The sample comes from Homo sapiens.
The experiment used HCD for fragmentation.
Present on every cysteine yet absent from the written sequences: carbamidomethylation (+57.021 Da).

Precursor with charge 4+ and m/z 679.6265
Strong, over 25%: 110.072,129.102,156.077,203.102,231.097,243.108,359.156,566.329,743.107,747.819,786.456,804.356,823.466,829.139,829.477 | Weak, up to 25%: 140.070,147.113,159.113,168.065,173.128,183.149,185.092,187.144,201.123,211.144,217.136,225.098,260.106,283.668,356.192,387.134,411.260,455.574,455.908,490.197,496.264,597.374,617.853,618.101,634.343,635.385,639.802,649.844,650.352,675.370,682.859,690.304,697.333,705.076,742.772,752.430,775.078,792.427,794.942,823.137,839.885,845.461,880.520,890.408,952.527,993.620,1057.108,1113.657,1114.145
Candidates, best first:
1. TEQMISIQKKMEFKIKSVPIISH, probability 0.99
Precursor mass error: -3.5 ppm
Bond coverage: 12 of 22
Protein's organism: Homo sapiens
Measured neutral mass: 2714.477 Da
Order taken from the database: T1-E2, I7-K14, S17-V18, P19-I20
Assignments:
156.077: y1
243.108: y2
356.192: y3
566.329: y5
283.668: y5^2
752.430: y7
880.520: y8
993.620: y9
1057.108: y18^2
705.076: y18^3
1113.657: y19^2
742.772: y19^3
786.456: y20^3
829.139: y21^3
231.097: b2
359.156: b3
490.197: b4
690.304: b6
225.098: y2-H2O
203.102: a2
675.370: precursor-NH3^4
173.128: internal IS-CO
183.149: internal PI-CO
201.123: internal IS
211.144: internal PI
260.106: internal QM
411.260: internal PIIS
110.072: immonium H
743.107: y19^3 M+1
829.477: y21^3 M+1